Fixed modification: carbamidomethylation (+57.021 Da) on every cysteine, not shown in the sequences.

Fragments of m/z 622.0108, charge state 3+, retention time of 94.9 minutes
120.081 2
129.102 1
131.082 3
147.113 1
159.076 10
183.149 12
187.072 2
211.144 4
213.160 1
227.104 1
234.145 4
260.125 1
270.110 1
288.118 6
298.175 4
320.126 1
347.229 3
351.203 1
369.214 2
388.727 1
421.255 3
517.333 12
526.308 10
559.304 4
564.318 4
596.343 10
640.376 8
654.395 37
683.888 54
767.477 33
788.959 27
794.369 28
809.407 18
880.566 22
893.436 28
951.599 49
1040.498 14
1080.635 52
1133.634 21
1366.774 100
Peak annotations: 129.102 y1-H2O | 131.082 a2 | 147.113 y1 | 159.076 b2 | 183.149 internal-PI-CO | 187.072 internal-GE | 211.144 internal-PI | 227.104 internal-EP | 234.145 y2 | 260.125 a3 | 270.110 b3-H2O | 288.118 b3 | 298.175 internal-PIS | 347.229 y3 | 369.214 internal-PISA | 421.255 internal-LLHG | 517.333 y5 | 526.308 y15+++ | 596.343 y11-NH3++ | 640.376 y12++ | 654.395 y6 | 683.888 y13++ | 767.477 y7 | 788.959 y15++ | 880.566 y8 | 951.599 y9 | 1080.635 y10 | 1366.774 y13
Hits:
1. TGEPISAQEALLHGLLSK (99%)
Calculated mass: 1863.0102 Da
Error: +0.2 ppm
Bonds covered: 13 of 17
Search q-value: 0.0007
Protein's organism: Homo sapiens
Neutral mass: 1863.011 Da
Order not shown by the fragments: T1-G2, P4-I5, A7-Q8, G14-L15

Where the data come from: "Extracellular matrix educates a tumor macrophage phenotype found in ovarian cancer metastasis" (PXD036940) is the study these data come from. The sample material stems from Homo sapiens. Recorded for this sample: clinical group: ovarian cancer metastasis; extract: ECM enrichment, urea solubilization, trypsin digest. Enzyme used for proteolysis: trypsin. Run on Q Exactive.